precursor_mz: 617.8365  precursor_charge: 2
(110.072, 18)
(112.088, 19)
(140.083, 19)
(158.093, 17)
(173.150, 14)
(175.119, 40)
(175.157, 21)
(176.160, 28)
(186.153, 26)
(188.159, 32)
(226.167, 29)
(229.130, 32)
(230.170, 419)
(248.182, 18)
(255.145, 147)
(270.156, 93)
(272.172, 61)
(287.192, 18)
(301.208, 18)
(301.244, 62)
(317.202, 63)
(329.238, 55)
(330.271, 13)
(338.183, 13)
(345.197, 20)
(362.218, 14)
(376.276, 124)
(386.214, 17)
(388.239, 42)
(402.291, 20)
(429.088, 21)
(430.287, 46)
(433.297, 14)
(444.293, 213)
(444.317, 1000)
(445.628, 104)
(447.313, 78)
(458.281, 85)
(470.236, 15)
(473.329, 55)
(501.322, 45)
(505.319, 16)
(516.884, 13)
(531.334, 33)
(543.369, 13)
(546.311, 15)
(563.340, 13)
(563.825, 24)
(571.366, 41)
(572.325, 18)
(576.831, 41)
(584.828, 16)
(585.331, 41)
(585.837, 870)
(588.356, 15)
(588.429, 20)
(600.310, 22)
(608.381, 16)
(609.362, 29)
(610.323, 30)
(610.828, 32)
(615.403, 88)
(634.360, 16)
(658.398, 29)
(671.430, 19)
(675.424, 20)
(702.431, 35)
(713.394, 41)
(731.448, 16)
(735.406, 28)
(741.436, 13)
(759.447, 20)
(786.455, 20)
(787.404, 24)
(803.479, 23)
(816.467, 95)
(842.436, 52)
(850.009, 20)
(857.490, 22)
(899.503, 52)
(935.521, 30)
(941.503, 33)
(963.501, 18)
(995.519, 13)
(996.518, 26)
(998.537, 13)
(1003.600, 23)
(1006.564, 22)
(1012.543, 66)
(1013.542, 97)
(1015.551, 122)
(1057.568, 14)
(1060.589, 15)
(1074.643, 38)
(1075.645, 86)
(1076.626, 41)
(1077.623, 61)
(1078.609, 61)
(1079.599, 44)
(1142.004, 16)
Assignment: [TMT6plex]-VELSTGM[Oxidation]PR (90%)
PTMs: a TMT 6/10/11-plex tag on the N-terminus and oxidation on M7
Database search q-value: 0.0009
Order not fixed by the main ion series: none
Peaks accounted for: 112.09 [immonium R-NH3] | 158.09 [y1-NH3] | 175.12 [y1] | 230.17 [cleaved tag] | 255.15 [y2-NH3] | 272.17 [y2] | 301.24 [a1] | 329.24 [b1] | 430.29 [a2] | 458.28 [b2] | 543.37 [a3] | 571.37 [b3] | 585.84 [precursor-CH4SO 2+] | 600.31 [y6-CH4SO] | 658.40 [b4] | 713.39 [y7-CH4SO] | 731.45 [a5] | 741.44 [b5-H2O] | 759.45 [b5] | 816.47 [b6] | 842.44 [y8-CH4SO] | 899.50 [b7-CH4SO] | 963.50 [b7]

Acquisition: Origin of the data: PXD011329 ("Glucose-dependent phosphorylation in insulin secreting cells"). Species of origin: Rattus norvegicus. Recorded for this sample: strain: INS-1E; material: cell lysate; medium: Krebs-Ringer bicarbonate HEPES buffer; multiplexed conditions: high glucose 16.7 mM and low glucose 2.5 mM at 5, 30 and 60 min. Protease used: trypsin. Acquisition instrument: LTQ Orbitrap Elite.